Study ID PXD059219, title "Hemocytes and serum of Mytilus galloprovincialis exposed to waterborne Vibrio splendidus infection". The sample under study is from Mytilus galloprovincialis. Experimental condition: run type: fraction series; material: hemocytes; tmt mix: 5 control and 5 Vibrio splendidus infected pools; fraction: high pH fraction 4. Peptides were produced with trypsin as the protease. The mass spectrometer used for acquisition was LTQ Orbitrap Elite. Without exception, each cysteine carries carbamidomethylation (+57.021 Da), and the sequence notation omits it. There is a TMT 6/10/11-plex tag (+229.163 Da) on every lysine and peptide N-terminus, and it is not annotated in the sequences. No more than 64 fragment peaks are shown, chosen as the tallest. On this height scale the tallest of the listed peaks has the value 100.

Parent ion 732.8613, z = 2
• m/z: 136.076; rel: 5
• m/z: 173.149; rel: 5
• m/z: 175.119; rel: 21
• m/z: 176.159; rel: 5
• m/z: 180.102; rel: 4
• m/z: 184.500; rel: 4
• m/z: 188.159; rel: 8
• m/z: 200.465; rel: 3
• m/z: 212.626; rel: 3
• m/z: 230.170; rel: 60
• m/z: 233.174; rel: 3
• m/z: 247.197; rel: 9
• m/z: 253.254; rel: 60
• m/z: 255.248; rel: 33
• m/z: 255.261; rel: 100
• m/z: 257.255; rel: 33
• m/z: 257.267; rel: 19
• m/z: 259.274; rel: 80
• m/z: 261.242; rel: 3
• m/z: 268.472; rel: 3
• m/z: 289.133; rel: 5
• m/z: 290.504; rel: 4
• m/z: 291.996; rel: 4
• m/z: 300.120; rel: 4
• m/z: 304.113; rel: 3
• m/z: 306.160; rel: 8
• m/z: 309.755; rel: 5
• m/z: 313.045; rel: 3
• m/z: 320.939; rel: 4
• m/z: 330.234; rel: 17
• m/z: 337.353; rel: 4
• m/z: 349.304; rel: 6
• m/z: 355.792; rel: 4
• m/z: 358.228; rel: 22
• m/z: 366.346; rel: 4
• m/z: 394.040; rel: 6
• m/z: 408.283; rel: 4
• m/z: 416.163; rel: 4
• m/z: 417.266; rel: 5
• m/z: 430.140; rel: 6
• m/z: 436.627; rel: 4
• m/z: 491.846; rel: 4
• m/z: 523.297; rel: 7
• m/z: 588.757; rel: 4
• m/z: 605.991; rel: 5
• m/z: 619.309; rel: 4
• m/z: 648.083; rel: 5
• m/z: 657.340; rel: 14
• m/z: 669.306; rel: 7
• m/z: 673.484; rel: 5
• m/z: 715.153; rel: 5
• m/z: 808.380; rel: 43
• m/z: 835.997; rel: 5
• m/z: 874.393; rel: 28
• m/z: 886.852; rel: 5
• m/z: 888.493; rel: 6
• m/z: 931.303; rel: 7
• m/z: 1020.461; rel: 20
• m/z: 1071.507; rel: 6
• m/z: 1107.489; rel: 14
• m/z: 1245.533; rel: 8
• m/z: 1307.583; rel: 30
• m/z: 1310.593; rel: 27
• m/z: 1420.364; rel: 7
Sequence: QSPDCGLTAMR
Confidence in the match: 0.99
Modified residues: only the fixed ones | Formula: C56[13C]4H102N17[15N]O20S2 | Protein match: Uncharacterized protein (MGAL_10B059614, A0A8B6GGY4) | Species: Mytilus galloprovincialis | Observed mass: 1463.708 Da
Fragment assignments: 175.119 y1 | 230.170 whole tag | 289.133 y2-NH3 | 300.120 int(SPD) | 306.160 y2 | 330.234 a1 | 358.228 b1 | 417.266 a2 | 430.140 int(PDCG) | 657.340 b4 | 808.380 y7 | 874.393 b6 | 1020.461 y9 | 1071.507 b8-NH3 | 1107.489 y10